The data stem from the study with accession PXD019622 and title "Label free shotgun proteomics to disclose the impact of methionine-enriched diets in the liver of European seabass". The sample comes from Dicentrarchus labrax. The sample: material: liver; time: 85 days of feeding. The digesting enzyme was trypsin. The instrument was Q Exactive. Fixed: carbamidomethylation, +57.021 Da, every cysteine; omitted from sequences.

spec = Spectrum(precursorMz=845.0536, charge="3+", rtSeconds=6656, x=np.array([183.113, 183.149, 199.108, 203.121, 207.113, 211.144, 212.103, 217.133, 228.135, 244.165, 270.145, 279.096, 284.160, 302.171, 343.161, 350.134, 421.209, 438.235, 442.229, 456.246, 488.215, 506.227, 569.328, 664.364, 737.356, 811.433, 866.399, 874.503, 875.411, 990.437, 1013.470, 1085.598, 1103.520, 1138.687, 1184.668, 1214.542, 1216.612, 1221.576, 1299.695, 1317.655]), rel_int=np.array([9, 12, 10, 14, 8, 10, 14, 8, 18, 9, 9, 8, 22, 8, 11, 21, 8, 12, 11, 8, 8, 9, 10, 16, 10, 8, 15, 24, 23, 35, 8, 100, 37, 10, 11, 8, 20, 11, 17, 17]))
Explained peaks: 737.356: y_6, 866.399: y_7 +E, 1013.470: y_8 +F, 1214.542: y_10 +SN, 203.121: a_2
Peptide matches:
#1 VMPFSTACNTPLSNFEANQNYK, 60%
#2 something else, 40%
Measured neutral mass: 2532.139 Da
Further peaks fit a co-eluting peptide: GVAYDVPNPIFLEQK, 2+, precursor 845.45. Ions: 228.135: b_3, 506.227: b_5, 664.364: y_5, 874.503: y_7, 1085.598: y_9, 1184.668: y_10, 1299.695: y_11